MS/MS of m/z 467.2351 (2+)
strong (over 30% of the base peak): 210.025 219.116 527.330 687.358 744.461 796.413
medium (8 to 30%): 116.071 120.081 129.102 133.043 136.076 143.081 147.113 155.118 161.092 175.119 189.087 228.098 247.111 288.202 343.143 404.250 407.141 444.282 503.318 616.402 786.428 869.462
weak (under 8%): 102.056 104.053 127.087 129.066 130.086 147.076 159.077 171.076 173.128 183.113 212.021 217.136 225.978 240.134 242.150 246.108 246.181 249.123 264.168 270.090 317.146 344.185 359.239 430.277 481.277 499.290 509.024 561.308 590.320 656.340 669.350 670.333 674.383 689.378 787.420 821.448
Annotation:
175.119: y1+ +R
288.202: y2+ +L
359.239: y3+ +A
430.277: y4+ +A
527.330: y5+ +P
264.168: y5++
687.358: y6+ +C[+57.0215]
344.185: y6++
786.428: y7+ +V
247.111: b2+ +M[+15.9949]V
407.141: b3+ +C[+57.0215]
670.333: y6-NH3+
183.113: b2-CH4SO+
343.143: b3-CH4SO+
219.116: a2+
143.081: int AA
240.134: int PAA
104.053: immonium M
133.043: immonium C(cam)
ID: M[+15.9949]VC[+57.0215]PAALR [near certain, 99%]
Modifications: oxidation on M1 and carbamidomethylation on C3 | Molecular formula: C38H68N12O11S2 | Theoretical neutral mass: 932.4572 Da | Matched intensity: 47% | Order taken from the database: none

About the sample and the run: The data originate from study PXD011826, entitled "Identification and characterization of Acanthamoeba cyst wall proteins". This one is from Acanthamoeba castellanii str. Neff. Recorded for this sample: strain: Neff; material: purified mature cyst walls. Protease used: trypsin.